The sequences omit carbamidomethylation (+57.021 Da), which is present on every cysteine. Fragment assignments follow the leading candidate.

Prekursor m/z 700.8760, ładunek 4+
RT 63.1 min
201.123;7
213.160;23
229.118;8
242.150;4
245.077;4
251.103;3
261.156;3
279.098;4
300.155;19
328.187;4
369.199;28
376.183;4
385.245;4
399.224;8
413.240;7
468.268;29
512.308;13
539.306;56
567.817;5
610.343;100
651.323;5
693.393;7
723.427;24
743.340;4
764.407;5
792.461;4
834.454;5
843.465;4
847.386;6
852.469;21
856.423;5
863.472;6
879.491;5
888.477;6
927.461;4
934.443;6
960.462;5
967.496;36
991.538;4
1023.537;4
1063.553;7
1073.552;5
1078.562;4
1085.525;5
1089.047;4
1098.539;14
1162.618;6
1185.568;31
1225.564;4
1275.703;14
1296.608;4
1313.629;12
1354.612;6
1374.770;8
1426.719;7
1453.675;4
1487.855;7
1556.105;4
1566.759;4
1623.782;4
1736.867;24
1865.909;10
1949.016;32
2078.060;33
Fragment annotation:
ion	m/z
y_3 +GHR	369.199
y_4 +V	468.268
y_5 +A	539.306
y_6 +A	610.343
y_7 +I	723.427
y_8 +E	852.469
y_9 +D	967.496
y_10 +M	1098.539
y_11 +S	1185.568
y_12 +Q	1313.629
y_13 +I	1426.719
b_2 +LV	213.160
b_5 +LDA	512.308
b_12	1275.703
b_13 +V	1374.770
b_14 +I	1487.855
b_18	1949.016
b_19 +E	2078.060
y_8-18	834.454
y_12-17	1296.608
b_16-17^2+	843.465
int LD-28	201.123
int LD	229.118
int IQ	242.150
int DE	245.077
int LDA	300.155
int VLD	328.187
int VLDA	399.224
int LDAL	413.240
Putative IDs:
- LVLDALVDKNHGVIQSMDEIAAVGHR | 99%
Modified residues: none
Theoretical neutral mass: 2799.4701 Da
Bond coverage: 14 of 25
Source protein: Acetate kinase (ackA, A0A0B7H073)
Protein positions: 66-91

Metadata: Proteolysis: trypsin. The mass spectrometer used for acquisition was Q Exactive.